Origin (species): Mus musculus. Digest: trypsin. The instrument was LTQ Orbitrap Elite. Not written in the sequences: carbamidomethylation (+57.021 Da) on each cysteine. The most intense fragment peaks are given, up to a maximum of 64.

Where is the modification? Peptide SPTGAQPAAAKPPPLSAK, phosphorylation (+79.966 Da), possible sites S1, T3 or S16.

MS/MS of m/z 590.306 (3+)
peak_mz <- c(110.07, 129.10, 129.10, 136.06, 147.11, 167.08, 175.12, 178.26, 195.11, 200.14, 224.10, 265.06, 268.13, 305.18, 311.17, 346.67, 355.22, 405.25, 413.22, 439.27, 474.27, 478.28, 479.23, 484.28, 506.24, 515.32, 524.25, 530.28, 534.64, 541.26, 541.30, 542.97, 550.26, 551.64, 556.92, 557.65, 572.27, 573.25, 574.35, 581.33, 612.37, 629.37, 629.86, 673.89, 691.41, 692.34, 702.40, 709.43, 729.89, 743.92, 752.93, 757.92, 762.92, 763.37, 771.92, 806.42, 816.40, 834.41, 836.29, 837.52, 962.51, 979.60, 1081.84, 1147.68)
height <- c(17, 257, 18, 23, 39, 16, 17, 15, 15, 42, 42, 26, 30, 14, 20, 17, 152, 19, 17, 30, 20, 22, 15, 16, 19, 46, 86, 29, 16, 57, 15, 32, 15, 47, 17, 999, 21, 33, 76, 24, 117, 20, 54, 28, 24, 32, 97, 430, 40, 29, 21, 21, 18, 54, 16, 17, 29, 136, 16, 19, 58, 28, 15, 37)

The site is S1: S(ph)PTGAQPAAAKPPPLSAK. The signal assigned to b2 at 265.06 and y16++ at 752.93 is compatible with S1 and not with T3. When tested against y7++ at 355.22, y6 at 612.37 and y7 at 709.43, the placement at S1 holds and the placement at S16 does not.

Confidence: almost certain, 99%
Peak labels:
* 147.11 = y1 +K
* 305.18 = y3 +SA
* 515.32 = y5 +PL
* 612.37 = y6 +P
* 709.43 = y7 +P
* 355.22 = y7++
* 837.52 = y8 +K
* 979.60 = y10 +AA
* 1147.68 = y12 +PA
* 574.35 = y12++
* 673.89 = y14++ +AQ
* 702.40 = y15++ +G
* 752.93 = y16++ +T
* 534.64 = y17+++ +P
* 265.06 = b2 +S(ph)P
* 129.10 = y1-H2O
* 200.14 = y2-H2O
* 691.41 = y7-H2O
* 629.37 = y13-H2O++
* 629.86 = y13-NH3++
* 743.92 = y16-H2O++
* 167.08 = b2-H3PO4
* 268.13 = b3-H3PO4
* 524.25 = b6-H3PO4
* 692.34 = b8-H3PO4
* 763.37 = b9-H3PO4
* 834.41 = b10-H3PO4
* 962.51 = b11-H3PO4
* 530.28 = b12-H3PO4++
* 762.92 = b17-H3PO4++
* 557.65 = precursor-H3PO4+++
* 195.11 = PP internal
* 311.17 = PAAA internal
* 405.25 = PPPL internal
* 439.27 = PAAAK internal